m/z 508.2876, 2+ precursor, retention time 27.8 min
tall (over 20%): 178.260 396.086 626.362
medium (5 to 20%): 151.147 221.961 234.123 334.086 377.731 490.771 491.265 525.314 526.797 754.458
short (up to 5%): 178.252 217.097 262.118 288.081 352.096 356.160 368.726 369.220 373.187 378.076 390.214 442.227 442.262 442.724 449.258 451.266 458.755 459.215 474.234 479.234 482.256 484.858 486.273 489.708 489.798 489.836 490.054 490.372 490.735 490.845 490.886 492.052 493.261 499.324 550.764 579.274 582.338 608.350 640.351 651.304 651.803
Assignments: a_2 234.123 | b_2 262.118 | y_7-H2O²⁺ 368.726 | y_7-NH3²⁺ 369.220 | b_3-NH3 373.187 | y_7²⁺ 377.731 | b_3 390.214 | y_8-H2O²⁺ 442.262 | y_8²⁺ 451.266 | b_4-NH3 474.234 | b_4 491.265 | y_5 525.314 | y_6-H2O 608.350 | y_6 626.362 | y_7 754.458
Rank 1: NFKTPRGPV
ID confidence: 0.98
Theoretical neutral mass: 1014.5611 Da
Error: -0.4 ppm
Bonds covered: 4 of 8
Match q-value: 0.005
Species: Homo sapiens
Precursor neutral mass: 1014.561 Da
Residues the ladder does not order: P5-V9

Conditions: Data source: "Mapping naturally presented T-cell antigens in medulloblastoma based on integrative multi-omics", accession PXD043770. Sampled organism(s): Homo sapiens. No protease step here; the peptides were measured undigested. Mass spectrometer Orbitrap Fusion Lumos, fragmentation CID.